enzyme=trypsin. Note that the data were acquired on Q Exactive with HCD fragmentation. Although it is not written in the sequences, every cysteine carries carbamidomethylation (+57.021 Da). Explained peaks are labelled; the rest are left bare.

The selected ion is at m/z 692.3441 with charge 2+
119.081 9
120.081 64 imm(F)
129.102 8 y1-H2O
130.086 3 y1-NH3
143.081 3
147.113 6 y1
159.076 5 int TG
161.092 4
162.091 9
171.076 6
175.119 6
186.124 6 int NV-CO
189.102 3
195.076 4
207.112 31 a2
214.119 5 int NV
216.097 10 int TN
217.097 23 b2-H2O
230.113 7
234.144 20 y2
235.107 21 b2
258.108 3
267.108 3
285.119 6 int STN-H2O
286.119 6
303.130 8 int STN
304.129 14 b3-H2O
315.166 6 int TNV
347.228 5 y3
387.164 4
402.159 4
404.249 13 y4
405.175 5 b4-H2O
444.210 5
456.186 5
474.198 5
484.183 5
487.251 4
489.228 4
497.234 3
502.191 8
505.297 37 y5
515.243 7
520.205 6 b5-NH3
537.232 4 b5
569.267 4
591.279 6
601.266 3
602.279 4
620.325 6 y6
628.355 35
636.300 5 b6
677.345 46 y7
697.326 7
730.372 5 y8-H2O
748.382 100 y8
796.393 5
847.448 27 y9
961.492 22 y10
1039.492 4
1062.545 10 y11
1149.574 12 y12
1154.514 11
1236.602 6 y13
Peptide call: FSSTNVAGDTGLSK [99%]
Modifications: none; Mass error: +4.2 ppm; Share of listed intensity explained: 74%; Cleavages seen: 13 of 13; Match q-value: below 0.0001; Neutral mass: 1382.674 Da